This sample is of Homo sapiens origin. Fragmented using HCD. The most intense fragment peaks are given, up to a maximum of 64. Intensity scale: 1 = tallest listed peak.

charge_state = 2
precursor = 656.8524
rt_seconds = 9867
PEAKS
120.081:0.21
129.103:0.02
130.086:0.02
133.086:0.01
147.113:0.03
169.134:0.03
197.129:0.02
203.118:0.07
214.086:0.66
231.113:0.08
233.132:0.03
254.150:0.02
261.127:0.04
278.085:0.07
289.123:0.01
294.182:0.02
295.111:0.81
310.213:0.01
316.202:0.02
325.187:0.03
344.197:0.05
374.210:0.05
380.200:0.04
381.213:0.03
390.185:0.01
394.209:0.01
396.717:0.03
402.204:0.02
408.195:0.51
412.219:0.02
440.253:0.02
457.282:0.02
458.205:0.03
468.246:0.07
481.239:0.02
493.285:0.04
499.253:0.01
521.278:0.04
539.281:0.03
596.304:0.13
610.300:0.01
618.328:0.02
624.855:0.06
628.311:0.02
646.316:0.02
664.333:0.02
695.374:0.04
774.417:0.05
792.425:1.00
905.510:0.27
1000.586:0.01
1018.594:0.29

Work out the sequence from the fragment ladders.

Precursor neutral mass is 1311.690 Da (m/z 656.8524, charge state 2+).

y series, C-terminal residue first, counted from water plus a proton (19.018):
y1 147.113: +128.095 = K
y2 294.182: +147.069 = F
y3 381.213: +87.031 = S
y4 468.246: +87.033 = S
y5 539.281: +71.035 = A
y6 596.304: +57.023 = G
y7 695.374: +99.070 = V
y8 792.425: +97.051 = P
y9 905.510: +113.085 = L/I
y10 1018.594: +113.084 = L/I
Going from the last y ion to the whole peptide (MH+): 294.10 = possibly F + M(+15.99), or M + Y

b series (read from the N-terminus; start 1.007, a proton):
b2 295.111: +294.104 = possibly F + M(+15.99), or M + Y
b3 408.195: +113.084 = L/I
b4 521.278: +113.083 = L/I
b5 618.328: +97.050 = P
b ion 774.417: +156.089 = possibly R, or G + V

Reading, N- to C-terminus: [294.104]LLPVGASSFK (unresolved stretches are given as masses). Any L could be I.

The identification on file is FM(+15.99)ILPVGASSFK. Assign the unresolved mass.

FM(+15.99) weighs 294.104, for the gap of 294.104.
Its calculated mass is 1311.690 Da, and the precursor gives 1311.690.

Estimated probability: 99%
Annotated peaks:
ion	m/z
immonium F	120.08
y1-H2O	129.10
y1-NH3	130.09
y1	147.11
internal-PV-CO	169.13
internal-PV	197.13
b2-CH4SO	231.11
internal-M(+15.99)I-CO	233.13
internal-PVG	254.15
internal-M(+15.99)I	261.13
y2	294.18
b2	295.11
internal-LPV	310.21
internal-PVGA	325.19
b3-CH4SO	344.20
internal-M(+15.99)IL	374.21
a3	380.20
y3	381.21
b3-H2O	390.19
y8++	396.72
b3	408.20
internal-PVGAS	412.22
b4-CH4SO	457.28
y4	468.25
a4	493.29
internal-PVGASS	499.25
b4	521.28
y5	539.28
y6	596.30
b5	618.33
prec-CH4SO++	624.86
y7	695.37
b7	774.42
y8	792.43
y9	905.51
y10-H2O	1000.59
y10	1018.59